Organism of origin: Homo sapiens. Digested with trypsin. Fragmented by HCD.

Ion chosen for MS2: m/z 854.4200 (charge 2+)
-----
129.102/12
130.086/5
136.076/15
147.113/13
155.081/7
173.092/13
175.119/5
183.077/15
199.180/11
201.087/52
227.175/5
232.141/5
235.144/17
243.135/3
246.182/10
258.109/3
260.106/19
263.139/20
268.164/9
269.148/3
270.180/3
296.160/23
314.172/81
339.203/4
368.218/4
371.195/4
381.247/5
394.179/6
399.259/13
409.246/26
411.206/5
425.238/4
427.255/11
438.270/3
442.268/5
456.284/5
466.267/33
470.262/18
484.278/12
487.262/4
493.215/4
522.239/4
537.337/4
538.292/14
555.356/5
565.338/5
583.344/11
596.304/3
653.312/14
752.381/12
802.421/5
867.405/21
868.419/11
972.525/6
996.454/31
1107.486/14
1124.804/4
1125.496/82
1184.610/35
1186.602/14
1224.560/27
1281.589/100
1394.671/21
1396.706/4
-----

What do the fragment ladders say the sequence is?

A precursor at m/z 854.4200 with charge 2+ means a neutral mass of 1706.825 Da.

y ladder, starting at 19.018 for water plus a proton, read from the C-terminus:
y1 147.113: +128.095 = K
y2 246.182: +99.069 = V
y3 409.246: +163.064 = Y
y4 538.292: +129.046 = E
y5 653.312: +115.020 = D
y6 752.381: +99.069 = V
y7 867.405: +115.024 = D
y8 996.454: +129.049 = E
y9 1125.496: +129.042 = perhaps E
y10 1224.560: +99.064 = V
y11 1281.589: +57.029 = G
y12 1394.671: +113.082 = L/I
Last y ion to whole peptide (MH+): 313.16 = a gap, not read here

The b series is read from the N-terminus and starts from a proton (1.007):
b2 201.087: +200.080 = a gap that may be A + E (this step gives no order)
b3 314.172: +113.085 = L/I
b4 427.255: +113.083 = L/I
b5 484.278: +57.023 = G
b6 583.344: +99.066 = V

These steps get as far as {200.080}LLGV{129.042}EDVDEYVK, leaving the gaps open. L = Leu or Ile.

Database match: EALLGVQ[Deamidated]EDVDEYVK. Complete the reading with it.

The gap of 200.080 is EA, calculated 200.080.
The gap of 129.042 is Q[Deamidated], calculated 129.043.
The whole peptide comes to 1706.825 Da, against 1706.825 measured.

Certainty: 99%
Ion assignments: 129.102: y1-H2O | 130.086: y1-NH3 | 136.076: imm Y | 147.113: y1 | 173.092: a2 | 183.077: b2-H2O | 199.180: internal LL-CO | 201.087: b2 | 227.175: internal LL | 235.144: internal YV-CO | 246.182: y2 | 263.139: internal YV | 270.180: internal LGV | 296.160: b3-H2O | 314.172: b3 | 399.259: a4 | 409.246: y3 | 427.255: b4 | 456.284: a5 | 466.267: b5-H2O | 484.278: b5 | 538.292: y4 | 565.338: b6-H2O | 583.344: b6 | 653.312: y5 | 752.381: y6 | 867.405: y7 | 996.454: y8 | 1107.486: y9-H2O | 1125.496: y9 | 1224.560: y10 | 1281.589: y11 | 1394.671: y12